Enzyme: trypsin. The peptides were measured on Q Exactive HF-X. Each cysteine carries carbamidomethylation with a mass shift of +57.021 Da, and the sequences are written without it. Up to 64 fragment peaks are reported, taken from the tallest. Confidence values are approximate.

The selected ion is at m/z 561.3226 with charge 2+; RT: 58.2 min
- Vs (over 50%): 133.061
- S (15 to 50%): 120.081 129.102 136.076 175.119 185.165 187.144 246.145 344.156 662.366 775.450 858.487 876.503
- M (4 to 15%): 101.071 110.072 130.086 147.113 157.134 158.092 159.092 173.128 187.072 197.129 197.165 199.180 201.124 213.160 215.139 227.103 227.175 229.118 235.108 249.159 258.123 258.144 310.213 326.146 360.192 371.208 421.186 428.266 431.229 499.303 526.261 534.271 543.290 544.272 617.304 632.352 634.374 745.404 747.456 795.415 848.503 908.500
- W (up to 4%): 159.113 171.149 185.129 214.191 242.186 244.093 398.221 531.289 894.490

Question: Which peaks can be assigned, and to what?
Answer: {"y1": 133.061, "Y immonium": 136.076, "b7-H2O": 858.487, "b5": 662.366, "y2": 246.145, "b7": 876.503, "b6": 775.450, "internal WAY": 421.186, "b4": 499.303, "W immonium": 159.092, "y2-NH3": 229.118, "b3": 428.266, "internal LWAY": 534.271, "internal LWA": 371.208, "a6": 747.456, "a7": 848.503, "a5": 634.374, "b2": 242.186, "a2": 214.191}

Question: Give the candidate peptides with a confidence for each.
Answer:
1. KLWAYLTIN [99%]

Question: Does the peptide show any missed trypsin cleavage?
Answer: 1, namely after K1.

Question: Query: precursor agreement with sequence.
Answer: The mass error is +2.3 ppm, as the calculated m/z is 561.3213.

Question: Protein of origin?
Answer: Inter-alpha-trypsin inhibitor heavy chain H2 (ITIH2, P19823, Homo sapiens), residues 582 to 590.